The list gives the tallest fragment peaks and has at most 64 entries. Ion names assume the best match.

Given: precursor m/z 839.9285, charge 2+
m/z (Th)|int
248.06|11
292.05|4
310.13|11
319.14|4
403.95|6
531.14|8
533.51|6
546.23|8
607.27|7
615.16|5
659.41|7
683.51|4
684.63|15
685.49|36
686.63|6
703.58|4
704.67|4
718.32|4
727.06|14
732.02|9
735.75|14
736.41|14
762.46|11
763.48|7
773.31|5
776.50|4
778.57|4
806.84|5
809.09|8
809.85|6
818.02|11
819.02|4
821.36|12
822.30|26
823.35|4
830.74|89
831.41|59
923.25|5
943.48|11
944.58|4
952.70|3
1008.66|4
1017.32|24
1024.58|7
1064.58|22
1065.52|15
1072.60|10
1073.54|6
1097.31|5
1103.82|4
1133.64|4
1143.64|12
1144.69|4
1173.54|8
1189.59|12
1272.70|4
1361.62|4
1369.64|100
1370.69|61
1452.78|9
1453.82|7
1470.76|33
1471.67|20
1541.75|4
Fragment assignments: b3-H2O (292.05); b3 (310.13); y3 (319.14); y5 (546.23); b6 (607.27); y6 (659.41); y13^2 (685.49); b7-H2O (718.32); y14-H2O^2 (727.06); y14^2 (735.75); b7 (736.41); y15-H2O^2 (762.46); y7 (773.31); a8 (821.36); parent-H2O^2 (830.74); y9 (943.48); y9 13C (944.58); y10 (1072.60); y10 13C (1073.54); b11 (1133.64); y11 (1143.64); y11 13C (1144.69); y12 (1272.70); y13 (1369.64); y13 13C (1370.69); y14-H2O (1452.78); y14 (1470.76); y14 13C (1471.67); y15 (1541.75)
Peptide call: HATPEAELGNLNIGSR
Match confidence: 0.99
Could also be: none
PTMs: none
Chemical formula: C70H115N23O25
Error: -0.6 ppm
Share of listed intensity explained: 61%
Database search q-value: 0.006
Source protein: phosphoenolpyruvate carboxylase (CHLRE_03g171950v5, A0A2K3DX44)
Position in protein: 1025-1040
Taxon: Chlamydomonas reinhardtii
Precursor neutral mass: 1677.842 Da
Stretches of unproven order: L8-G9, N12-I13, G14-R16

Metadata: This sample is of Chlamydomonas reinhardtii origin. Conditions of this sample: run type: fraction series; strain: UTEX 2337 (cell wall-less); material: whole cells; extract: nuclear extract (CelLytic PN kit); method: size exclusion fractionation (BioSep-SEC-s4000), Orbitrap Fusion; fraction: 14. Protease for the digest: trypsin. Fragments were measured at unit resolution, so match them within 0.5 m/z.